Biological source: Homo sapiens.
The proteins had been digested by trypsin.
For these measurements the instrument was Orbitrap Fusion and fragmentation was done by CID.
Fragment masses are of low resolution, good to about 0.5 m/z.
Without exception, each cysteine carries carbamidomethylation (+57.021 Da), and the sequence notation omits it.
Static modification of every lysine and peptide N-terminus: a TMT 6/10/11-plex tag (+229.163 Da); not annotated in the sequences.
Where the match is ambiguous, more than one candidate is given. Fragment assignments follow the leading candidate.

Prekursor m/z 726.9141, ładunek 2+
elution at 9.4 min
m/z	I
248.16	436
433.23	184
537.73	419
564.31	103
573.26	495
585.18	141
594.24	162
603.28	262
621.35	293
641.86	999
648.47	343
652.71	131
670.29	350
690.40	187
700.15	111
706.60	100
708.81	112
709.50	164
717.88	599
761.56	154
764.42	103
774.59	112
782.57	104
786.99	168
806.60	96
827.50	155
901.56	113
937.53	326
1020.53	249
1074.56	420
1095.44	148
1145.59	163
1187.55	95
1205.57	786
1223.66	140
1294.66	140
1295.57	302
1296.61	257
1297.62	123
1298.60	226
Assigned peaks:
433.23,y2 +GK
564.31,y3 +M
621.35,y4 +G
1020.53,b8
603.28,y4-H2O
690.40,y5-H2O
827.50,y6-H2O
717.88,parent-H2O(2+)
Candidates:
- IGHAHSGMGK (prob. 0.95)
Formula: C57[13C]8H107N17[15N]2O16S | Monoisotopic mass: 1451.8073 Da | Explained intensity: 20% | Backbone bonds with an ion: 3 of 9 | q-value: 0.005 | Organism: Homo sapiens | Order not shown by the fragments: I1-S6, G9-K10